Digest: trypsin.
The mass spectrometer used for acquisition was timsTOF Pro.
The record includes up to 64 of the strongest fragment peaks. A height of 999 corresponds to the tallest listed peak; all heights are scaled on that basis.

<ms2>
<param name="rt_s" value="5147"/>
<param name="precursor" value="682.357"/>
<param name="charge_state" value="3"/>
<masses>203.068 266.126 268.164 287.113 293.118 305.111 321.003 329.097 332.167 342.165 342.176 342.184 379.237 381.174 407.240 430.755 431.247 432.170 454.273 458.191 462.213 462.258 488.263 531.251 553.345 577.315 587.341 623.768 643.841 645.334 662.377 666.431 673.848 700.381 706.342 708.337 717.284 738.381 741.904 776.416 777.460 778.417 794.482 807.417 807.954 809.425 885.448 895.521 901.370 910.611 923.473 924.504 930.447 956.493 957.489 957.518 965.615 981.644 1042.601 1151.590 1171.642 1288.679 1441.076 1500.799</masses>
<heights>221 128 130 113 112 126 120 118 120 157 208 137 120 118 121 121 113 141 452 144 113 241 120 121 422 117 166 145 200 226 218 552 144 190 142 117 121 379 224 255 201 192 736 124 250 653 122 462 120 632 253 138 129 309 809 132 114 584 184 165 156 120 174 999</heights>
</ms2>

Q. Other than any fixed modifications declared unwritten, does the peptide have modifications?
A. No.

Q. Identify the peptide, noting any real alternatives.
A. TSDQLTLDEFTQIVHGLK (99%)

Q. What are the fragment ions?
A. 1500.799 (y(13)+), 794.482 (y(7)+), 666.431 (y(6)+), 895.521 (y(8)+), 454.273 (y(4)+), 553.345 (y(5)+), 741.904 (y(13)-H2O++), 777.460 (y(7)-NH3+), 643.841 (y(11)++), 700.381 (y(12)++), 1042.601 (y(9)+), 1171.642 (y(10)+), 432.170 (b(4)+), 407.240 (int(IVHG)), 577.315 (y(10)-H2O++)

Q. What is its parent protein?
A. Lymphocyte cytosolic protein 1 (L-plastin) (lcp1, A0A8D0D664, Sander lucioperca), residues 61 to 78.

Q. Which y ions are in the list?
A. y4, y5, y6, y7, y8, y9, y10, y11, y12 and y13.

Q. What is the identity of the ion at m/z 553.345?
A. mz=553.345; ion=y(5)+; description=the last 5 residues (VHGLK), charge 1+

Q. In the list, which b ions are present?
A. b4.